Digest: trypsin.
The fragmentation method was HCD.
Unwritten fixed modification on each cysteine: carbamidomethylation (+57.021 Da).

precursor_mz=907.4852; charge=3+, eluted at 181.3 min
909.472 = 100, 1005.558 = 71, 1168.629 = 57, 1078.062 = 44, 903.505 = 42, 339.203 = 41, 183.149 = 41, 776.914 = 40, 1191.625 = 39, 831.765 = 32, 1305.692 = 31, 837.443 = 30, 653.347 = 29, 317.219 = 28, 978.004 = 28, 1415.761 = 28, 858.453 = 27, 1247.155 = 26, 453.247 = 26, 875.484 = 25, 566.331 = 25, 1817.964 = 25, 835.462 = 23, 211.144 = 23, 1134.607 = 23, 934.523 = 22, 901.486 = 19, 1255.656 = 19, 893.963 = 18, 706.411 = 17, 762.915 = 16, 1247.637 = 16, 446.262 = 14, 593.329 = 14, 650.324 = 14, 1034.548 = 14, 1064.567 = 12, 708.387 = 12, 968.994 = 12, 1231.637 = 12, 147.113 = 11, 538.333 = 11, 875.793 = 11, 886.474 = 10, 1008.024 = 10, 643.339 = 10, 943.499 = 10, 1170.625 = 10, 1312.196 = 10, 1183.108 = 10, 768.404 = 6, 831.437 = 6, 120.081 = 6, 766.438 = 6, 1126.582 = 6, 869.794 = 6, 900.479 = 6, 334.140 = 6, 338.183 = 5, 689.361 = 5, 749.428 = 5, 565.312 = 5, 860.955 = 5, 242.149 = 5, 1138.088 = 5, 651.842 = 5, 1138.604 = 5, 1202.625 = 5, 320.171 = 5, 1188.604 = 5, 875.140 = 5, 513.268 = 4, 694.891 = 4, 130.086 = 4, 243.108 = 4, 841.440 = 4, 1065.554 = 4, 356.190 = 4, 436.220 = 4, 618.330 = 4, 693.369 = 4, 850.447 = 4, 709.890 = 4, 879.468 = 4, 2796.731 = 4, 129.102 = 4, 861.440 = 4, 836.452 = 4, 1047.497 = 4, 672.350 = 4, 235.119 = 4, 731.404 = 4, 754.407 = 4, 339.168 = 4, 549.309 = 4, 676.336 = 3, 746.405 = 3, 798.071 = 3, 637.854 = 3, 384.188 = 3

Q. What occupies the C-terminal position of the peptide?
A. Lysine, symbol K.

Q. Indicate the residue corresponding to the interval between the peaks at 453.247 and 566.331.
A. The difference is 113.084, which corresponds to leucine or isoleucine (L/I), residue mass 113.084.

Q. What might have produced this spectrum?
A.
1. PLQNLSLHPGSSALHYAVELFEGLK	99%

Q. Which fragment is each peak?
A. y(17)^2 = 909.472, y(9) = 1005.558, y(10) = 1168.629, y(20)^2 = 1078.062, b(8) = 903.505, b(3) = 339.203, a(2) = 183.149, b(15)^2 = 776.914, y(22)^2 = 1191.625, y(11) = 1305.692, y(23)^3 = 837.443, y(11)^2 = 653.347, y(3) = 317.219, y(18)^2 = 978.004, b(14) = 1415.761, b(16)^2 = 858.453, y(23)-17^2 = 1247.155, b(4) = 453.247, b(5) = 566.331, y(17) = 1817.964, y(7) = 835.462, b(2) = 211.144, y(21)^2 = 1134.607, y(8) = 934.523, parent-18^3 = 901.486, y(23)^2 = 1255.656, b(17)^2 = 893.963, y(6) = 706.411, y(4) = 446.262, y(5) = 593.329, y(19)^2 = 1034.548, b(20)^2 = 1064.567, b(14)^2 = 708.387, y(18)-18^2 = 968.994, b(12) = 1231.637, y(1) = 147.113, a(5) = 538.333, b(8)-17 = 886.474, b(19)^2 = 1008.024, b(13)-17^2 = 643.339, b(18)^2 = 943.499, y(24)^2 = 1312.196, y(22)-17^2 = 1183.108, b(15)-17^2 = 768.404, immonium F = 120.081, b(7) = 766.438, y(17)-18^2 = 900.479, internal FEG = 334.140, internal SLH = 338.183, b(7)-17 = 749.428, y(16)^2 = 860.955, internal LQ = 242.149, b(21)^2 = 1138.088, b(13)^2 = 651.842, b(22)^2 = 1202.625, internal SLH-18 = 320.171, y(24)^3 = 875.140, internal PGSSAL = 513.268, y(1)-17 = 130.086, internal QN = 243.108, internal LQN = 356.190, b(4)-17 = 436.220, y(12)^2 = 709.890, y(1)-18 = 129.102, internal HP = 235.119, b(5)-17 = 549.309